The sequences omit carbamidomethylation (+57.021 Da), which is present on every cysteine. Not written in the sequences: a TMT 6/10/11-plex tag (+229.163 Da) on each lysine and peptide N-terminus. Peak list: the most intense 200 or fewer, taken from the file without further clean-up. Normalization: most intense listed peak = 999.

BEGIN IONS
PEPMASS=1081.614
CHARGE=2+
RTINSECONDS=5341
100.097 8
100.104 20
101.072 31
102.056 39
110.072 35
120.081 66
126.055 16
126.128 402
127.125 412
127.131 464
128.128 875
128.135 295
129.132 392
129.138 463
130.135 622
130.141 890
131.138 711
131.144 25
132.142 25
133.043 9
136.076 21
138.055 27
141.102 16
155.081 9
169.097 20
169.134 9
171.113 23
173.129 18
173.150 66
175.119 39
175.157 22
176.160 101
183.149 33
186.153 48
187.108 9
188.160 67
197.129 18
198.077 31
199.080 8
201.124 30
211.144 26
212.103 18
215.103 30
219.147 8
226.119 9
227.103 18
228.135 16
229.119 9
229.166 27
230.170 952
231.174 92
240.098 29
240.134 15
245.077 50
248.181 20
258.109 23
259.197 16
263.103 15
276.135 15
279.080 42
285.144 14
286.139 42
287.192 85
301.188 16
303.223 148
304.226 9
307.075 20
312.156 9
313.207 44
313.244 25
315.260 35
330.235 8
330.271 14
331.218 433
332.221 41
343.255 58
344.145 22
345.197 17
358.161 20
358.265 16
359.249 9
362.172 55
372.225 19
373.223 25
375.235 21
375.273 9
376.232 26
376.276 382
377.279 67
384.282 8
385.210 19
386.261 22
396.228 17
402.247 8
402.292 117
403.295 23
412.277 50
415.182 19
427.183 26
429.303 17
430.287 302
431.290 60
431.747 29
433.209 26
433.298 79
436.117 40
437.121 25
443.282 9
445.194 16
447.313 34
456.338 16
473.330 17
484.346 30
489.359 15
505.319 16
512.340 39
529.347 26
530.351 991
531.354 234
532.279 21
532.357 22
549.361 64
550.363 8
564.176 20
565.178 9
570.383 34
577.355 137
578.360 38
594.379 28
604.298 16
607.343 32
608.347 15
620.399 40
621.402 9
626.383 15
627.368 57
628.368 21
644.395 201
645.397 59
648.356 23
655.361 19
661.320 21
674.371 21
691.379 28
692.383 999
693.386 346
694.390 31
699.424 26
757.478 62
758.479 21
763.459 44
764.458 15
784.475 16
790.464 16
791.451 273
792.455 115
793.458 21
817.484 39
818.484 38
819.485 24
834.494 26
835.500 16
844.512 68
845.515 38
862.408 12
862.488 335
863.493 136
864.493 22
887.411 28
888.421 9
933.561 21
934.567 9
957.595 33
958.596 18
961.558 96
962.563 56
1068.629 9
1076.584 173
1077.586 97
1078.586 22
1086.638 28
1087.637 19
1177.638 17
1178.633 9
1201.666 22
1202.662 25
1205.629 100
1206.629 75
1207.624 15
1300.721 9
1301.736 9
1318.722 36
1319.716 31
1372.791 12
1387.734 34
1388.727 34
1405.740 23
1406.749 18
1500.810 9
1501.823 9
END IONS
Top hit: TVFDVAVDELSLNPGK, 99%
Modified residues: only the fixed ones | Chemical formula: C92[13C]8H162N20[15N]2O30 | Monoisotopic mass: 2161.2036 Da | Matched intensity: 87% | Bonds covered: 15 of 15 | Species: Mus musculus | Measured neutral mass: 2161.213 Da | Residues the ladder does not order: none
Interpreted peaks:
102.056: imm(E)
120.081: imm(F)
126.128: reporter ion
127.125: reporter ion
127.131: reporter ion
128.128: reporter ion
128.135: reporter ion
129.132: reporter ion
129.138: reporter ion
130.135: reporter ion
130.141: reporter ion
131.138: reporter ion
131.144: reporter ion
132.142: reporter ion+i
155.081: int(PG)
171.113: int(VA)
173.129: int(LS-CO)
187.108: int(DV-CO)
201.124: int(LS)
212.103: int(NP)
215.103: int(DV)
228.135: int(LN)
230.170: cleaved tag
231.174: cleaved tag+i
245.077: int(DE)
263.103: int(FD)
286.139: int(DVA)
303.223: a1
304.226: a1+i
331.218: b1
332.221: b1+i
344.145: int(VDE)
358.161: int(DEL)
358.265: y1-H2O
359.249: y1-NH3
362.172: int(VFD)
376.276: y1
377.279: y1+i
385.210: int(DVAV)
402.292: a2
403.295: a2+i
412.277: b2-H2O
415.182: int(AVDE)
430.287: b2
431.290: b2+i
433.209: int(FDVA)
433.298: y2
445.194: int(DELS)
512.340: y3-H2O
530.351: y3
531.354: y3+i
532.357: y3+2i
549.361: a3
550.363: a3+i
577.355: b3
578.360: b3+i
626.383: y4-H2O
627.368: y4-NH3
628.368: y4-NH3+i
644.395: y4
645.397: y4+i
674.371: b4-H2O
692.383: b4
693.386: b4+i
694.390: b4+2i
757.478: y5
758.479: y5+i
763.459: a5
764.458: a5+i
791.451: b5
792.455: b5+i
793.458: b5+2i
834.494: a6
835.500: a6+i
844.512: y6
845.515: y6+i
862.488: b6
863.493: b6+i
864.493: b6+2i
933.561: a7
934.567: a7+i
957.595: y7
958.596: y7+i
961.558: b7
962.563: b7+i
1068.629: y8-H2O
1076.584: b8
1077.586: b8+i
1078.586: b8+2i
1086.638: y8
1087.637: y8+i
1177.638: a9
1178.633: a9+i
1201.666: y9
1202.662: y9+i
1205.629: b9
1206.629: b9+i
1207.624: b9+2i
1300.721: y10
1318.722: b10
1319.716: b10+i
1387.734: b11-H2O
1388.727: b11-H2O+i
1405.740: b11
1406.749: b11+i
1500.810: b12-H2O
1501.823: b12-H2O+i

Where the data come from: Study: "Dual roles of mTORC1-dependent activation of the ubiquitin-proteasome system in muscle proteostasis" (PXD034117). Organism: Mus musculus. Experimental condition: material: skeletal muscle. The enzyme used for digestion was trypsin. Instrument = Q Exactive HF.